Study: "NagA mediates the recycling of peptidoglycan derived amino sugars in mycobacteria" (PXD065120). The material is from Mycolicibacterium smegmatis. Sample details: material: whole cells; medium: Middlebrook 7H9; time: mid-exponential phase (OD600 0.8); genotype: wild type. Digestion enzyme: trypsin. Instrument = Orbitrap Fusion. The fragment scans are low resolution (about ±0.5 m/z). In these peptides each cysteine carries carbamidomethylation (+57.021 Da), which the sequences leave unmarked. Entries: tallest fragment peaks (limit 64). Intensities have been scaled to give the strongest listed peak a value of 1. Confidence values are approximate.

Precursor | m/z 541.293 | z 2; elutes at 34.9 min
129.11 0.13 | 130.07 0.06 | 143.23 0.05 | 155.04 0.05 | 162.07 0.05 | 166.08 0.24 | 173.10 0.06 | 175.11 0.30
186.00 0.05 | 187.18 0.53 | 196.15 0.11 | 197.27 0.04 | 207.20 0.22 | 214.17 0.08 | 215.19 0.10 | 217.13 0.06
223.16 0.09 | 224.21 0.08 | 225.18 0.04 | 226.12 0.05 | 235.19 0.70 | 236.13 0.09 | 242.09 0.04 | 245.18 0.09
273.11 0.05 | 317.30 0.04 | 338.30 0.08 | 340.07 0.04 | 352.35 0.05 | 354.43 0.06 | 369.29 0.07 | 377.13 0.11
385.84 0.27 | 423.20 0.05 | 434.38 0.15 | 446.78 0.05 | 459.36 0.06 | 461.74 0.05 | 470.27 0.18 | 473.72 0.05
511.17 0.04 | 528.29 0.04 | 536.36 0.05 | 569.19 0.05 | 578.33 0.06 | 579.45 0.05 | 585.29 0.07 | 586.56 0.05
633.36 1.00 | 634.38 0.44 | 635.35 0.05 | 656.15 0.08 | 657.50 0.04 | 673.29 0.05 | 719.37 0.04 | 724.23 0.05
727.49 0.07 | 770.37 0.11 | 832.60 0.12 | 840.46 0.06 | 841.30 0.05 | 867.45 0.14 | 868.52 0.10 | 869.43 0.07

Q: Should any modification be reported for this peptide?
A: None.

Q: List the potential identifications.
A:
- TLPHPFVDR (prob. 99%)

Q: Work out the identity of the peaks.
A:
m/z 175.11: y1
m/z 187.18: a2
m/z 215.19: b2
m/z 273.11: y2-NH3
m/z 385.84: y6 2+
m/z 434.38: y7 2+
m/z 528.29: b5-H2O
m/z 536.36: y4
m/z 633.36: y5
m/z 634.38: y5 iso1
m/z 770.37: y6
m/z 867.45: y7

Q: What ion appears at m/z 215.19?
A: The signal at m/z 215.19 is annotated b2: the first 2 residues (TL), charge 1+.

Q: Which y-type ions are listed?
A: y1, y4, y5, y6 and y7.

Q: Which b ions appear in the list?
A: b2.

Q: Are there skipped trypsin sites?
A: Zero.